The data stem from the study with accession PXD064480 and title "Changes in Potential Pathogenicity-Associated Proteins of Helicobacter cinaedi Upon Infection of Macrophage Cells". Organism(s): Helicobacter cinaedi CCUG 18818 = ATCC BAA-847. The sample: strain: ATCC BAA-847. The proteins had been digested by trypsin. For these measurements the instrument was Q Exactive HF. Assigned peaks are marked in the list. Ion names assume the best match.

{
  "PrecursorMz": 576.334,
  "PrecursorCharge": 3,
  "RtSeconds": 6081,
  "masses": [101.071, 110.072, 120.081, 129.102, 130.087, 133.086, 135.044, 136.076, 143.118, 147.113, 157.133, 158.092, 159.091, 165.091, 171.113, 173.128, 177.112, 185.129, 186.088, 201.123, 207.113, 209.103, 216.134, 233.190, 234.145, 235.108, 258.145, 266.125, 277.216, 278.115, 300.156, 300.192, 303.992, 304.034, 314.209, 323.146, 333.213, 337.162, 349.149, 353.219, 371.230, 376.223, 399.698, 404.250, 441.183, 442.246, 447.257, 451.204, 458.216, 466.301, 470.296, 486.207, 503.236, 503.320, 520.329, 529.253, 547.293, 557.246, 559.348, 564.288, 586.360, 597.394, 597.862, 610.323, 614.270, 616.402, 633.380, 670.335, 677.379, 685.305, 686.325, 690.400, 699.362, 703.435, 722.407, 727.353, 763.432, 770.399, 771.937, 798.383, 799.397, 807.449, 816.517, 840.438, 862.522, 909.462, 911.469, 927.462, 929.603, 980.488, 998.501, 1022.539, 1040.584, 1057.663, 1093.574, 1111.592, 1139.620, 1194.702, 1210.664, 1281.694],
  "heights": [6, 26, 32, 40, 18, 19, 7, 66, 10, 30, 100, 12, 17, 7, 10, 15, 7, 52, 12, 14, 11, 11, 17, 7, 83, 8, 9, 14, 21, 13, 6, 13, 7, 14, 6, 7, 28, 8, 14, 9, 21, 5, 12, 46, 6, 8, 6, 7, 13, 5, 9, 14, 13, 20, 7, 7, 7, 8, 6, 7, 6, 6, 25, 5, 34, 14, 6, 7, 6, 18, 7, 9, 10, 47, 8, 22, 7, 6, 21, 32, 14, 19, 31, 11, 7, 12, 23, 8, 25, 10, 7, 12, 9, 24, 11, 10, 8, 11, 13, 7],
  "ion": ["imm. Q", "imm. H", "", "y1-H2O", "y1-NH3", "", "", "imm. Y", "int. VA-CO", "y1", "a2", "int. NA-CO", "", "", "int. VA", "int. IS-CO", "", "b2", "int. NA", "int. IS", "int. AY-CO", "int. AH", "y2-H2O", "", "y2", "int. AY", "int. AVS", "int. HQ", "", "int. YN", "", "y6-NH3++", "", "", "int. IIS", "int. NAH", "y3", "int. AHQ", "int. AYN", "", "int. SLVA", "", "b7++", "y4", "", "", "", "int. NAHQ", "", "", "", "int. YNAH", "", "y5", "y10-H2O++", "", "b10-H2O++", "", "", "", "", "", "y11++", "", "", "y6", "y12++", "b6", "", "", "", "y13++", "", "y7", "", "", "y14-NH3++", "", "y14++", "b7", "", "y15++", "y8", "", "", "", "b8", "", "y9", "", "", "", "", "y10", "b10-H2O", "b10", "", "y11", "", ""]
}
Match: LAYNAHQIISLVAVSK
Conf.: 99%
PTMs: none
Calculated mass: 1725.9778 Da
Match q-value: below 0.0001
Observed mass: 1725.980 Da